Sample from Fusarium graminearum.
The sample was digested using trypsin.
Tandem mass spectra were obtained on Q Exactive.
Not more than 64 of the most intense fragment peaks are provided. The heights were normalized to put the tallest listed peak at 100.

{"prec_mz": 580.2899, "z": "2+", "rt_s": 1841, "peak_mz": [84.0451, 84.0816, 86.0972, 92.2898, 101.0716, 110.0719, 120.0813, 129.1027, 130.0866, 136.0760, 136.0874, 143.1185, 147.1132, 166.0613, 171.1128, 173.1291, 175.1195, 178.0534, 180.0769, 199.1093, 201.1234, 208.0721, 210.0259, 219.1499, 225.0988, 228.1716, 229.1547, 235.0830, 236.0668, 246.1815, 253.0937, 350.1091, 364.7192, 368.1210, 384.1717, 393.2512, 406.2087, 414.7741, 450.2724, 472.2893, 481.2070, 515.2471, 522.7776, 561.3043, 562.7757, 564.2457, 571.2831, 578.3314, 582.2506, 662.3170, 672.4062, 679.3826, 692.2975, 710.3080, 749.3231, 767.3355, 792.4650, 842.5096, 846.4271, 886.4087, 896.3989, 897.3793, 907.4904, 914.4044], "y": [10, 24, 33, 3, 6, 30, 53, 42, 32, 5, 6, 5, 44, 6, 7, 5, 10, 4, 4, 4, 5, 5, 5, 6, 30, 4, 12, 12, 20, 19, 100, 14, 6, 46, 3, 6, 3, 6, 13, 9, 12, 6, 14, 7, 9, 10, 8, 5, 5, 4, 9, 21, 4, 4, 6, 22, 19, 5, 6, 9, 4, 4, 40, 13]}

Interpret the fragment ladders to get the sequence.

The 2+ precursor at m/z 580.2899 corresponds to a neutral mass of 1158.565 Da.

The y ions, taken from the C-terminus, build up from water plus a proton (19.018):
y1 147.1132: +128.0954 = K
y2 246.1815: +99.0683 = V
y3 393.2512: +147.0697 = F
y4 450.2724: +57.0212 = G
y5 578.3314: +128.0590 = Q
y6 679.3826: +101.0512 = T
y7 792.4650: +113.0824 = L/I
y8 907.4904: +115.0254 = D
Remaining mass between the last y ion and MH+: 252.08 = maybe D + H; order not shown

Reading from the N-terminal end, the b series starts at a proton (1.007):
b2 253.0937: +252.0864 = maybe D + H; order not shown
b3 368.1210: +115.0273 = D
b4 481.2070: +113.0860 = L/I
b5 582.2506: +101.0436 = T
b6 710.3080: +128.0574 = Q
b7 767.3355: +57.0275 = G
b8 914.4044: +147.0689 = F
Delta mass, final b ion to full peptide (MH+ minus water): 227.16 = maybe A + R, or K + V; order not shown

Result: {252.0864}DLTQGFVK, incomplete where a mass is shown. I and L are not distinguished.

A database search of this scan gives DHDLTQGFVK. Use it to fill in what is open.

252.0864: DH, 252.086 by calculation
The peptide's calculated mass is 1158.567 Da.

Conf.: 0.99
Annotated peaks: 84.0451 imm Q-NH3; 84.0816 imm K-NH3; 86.0972 imm L/I; 101.0716 imm Q; 110.0719 imm H; 120.0813 imm F; 129.1027 y1-H2O; 130.0866 y1-NH3; 147.1132 y1; 225.0988 a2; 228.1716 y2-H2O; 229.1547 y2-NH3; 235.0830 b2-H2O; 246.1815 y2; 253.0937 b2; 350.1091 b3-H2O; 368.1210 b3; 384.1717 b7++; 393.2512 y3; 450.2724 y4; 481.2070 b4; 522.7776 y9++; 561.3043 y5-NH3; 564.2457 b5-H2O; 571.2831 parent-H2O++; 578.3314 y5; 582.2506 b5; 679.3826 y6; 692.2975 b6-H2O; 710.3080 b6; 749.3231 b7-H2O; 767.3355 b7; 792.4650 y7; 886.4087 a8; 896.3989 b8-H2O; 897.3793 b8-NH3; 907.4904 y8; 914.4044 b8